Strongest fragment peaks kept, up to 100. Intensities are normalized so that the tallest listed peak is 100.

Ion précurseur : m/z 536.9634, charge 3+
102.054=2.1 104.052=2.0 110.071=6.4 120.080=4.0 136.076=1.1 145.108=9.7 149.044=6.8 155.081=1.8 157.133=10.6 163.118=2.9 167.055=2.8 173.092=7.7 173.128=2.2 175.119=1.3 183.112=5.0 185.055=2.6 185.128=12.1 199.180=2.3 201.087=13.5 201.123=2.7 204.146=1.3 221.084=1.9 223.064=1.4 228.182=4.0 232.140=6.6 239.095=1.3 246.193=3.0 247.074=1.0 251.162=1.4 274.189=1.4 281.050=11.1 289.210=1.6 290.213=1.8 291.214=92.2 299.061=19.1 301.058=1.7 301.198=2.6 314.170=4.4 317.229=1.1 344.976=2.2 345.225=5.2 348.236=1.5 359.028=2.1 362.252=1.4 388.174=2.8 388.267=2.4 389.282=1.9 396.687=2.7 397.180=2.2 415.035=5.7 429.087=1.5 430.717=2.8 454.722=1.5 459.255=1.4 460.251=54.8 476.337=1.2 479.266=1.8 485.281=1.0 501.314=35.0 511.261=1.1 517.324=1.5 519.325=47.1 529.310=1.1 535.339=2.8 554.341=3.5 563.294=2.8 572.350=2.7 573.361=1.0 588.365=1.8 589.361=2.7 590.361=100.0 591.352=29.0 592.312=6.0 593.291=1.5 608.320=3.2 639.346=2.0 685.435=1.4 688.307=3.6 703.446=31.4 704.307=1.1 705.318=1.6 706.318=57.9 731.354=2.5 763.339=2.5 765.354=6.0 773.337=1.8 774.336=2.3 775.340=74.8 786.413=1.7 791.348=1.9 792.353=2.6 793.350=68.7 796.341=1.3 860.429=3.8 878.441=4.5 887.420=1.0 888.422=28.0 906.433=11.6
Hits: {"(itraq4)-SLDMDSIIAEVK(itraq4)": "near certain, 99%"}
Mods: an iTRAQ 4-plex tag on the N-terminus and an iTRAQ 4-plex tag on K12
Monoisotopic mass: 1607.8684 Da
Order taken from the database: M4-D5, E10-V11
Peak annotations: y1 291.214; y3 519.325; y4 590.361; y5 703.446; b1 232.140; b2 345.225; b3 460.251; b5 706.318; b6 793.350; b7 906.433; y1-NH3 274.189; y3-H2O 501.314; y3-H2O++ 251.162; y4-H2O 572.350; y5-H2O 685.435; b5-H2O 688.307; b6-H2O 775.340; b7-H2O 888.422; a1 204.146; a2 317.229; a6 765.354; a7 878.441; internal IA-CO 157.133; internal AE-CO 173.092; internal SI-CO 173.128; internal SI-H2O 183.112; internal IA 185.128; internal AE 201.087; internal SI 201.123; internal DM 247.074; internal IAE 314.170; Imm-E 102.054; Imm-M 104.052; cleaved tag 145.108

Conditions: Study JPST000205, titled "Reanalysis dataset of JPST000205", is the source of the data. The sample comes from Homo sapiens. Sample conditions: strain: HCT116; material: cells; health: colorectal cancer; itraq mix: metastatic clone (116, 117) vs non-metastatic parent clone (114, 115). Protein digestion was performed with trypsin. Which instrument? LTQ Orbitrap Velos.